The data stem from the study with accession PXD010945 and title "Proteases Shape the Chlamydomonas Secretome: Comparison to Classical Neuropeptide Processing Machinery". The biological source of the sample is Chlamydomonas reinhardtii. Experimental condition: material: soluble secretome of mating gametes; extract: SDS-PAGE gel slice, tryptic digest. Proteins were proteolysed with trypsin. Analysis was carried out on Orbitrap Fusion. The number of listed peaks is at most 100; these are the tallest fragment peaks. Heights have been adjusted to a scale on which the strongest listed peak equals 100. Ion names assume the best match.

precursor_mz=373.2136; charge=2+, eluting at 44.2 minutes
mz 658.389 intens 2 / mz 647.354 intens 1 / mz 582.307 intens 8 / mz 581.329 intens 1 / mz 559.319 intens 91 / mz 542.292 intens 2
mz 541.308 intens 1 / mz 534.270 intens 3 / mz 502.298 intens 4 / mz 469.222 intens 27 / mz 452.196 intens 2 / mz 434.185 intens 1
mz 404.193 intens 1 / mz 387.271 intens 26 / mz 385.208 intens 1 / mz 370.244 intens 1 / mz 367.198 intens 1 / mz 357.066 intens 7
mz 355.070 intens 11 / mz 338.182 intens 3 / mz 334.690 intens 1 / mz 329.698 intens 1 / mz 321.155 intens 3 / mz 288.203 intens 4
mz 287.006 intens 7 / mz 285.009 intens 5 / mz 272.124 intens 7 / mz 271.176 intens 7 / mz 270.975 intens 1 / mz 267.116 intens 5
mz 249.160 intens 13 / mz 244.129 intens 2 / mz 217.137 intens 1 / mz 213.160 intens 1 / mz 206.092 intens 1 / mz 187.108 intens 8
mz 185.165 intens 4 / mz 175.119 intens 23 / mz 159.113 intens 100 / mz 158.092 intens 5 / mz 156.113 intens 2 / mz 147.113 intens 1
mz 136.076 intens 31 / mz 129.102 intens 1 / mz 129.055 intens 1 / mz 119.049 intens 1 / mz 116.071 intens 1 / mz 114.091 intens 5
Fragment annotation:
147.113,y(1) +K
559.319,y(6)
658.389,y(7) +V
329.698,y(7)(2+)
187.108,b(2) +SV
542.292,b(6)
129.102,y(1)-H2O
244.129,y(3)-NH3
159.113,a(2)
Rank 1: SVALNGGK
Probability: 0.65
Other possibilities: VSDGVLR, probability 0.05
More than one sequence is compatible with the scan.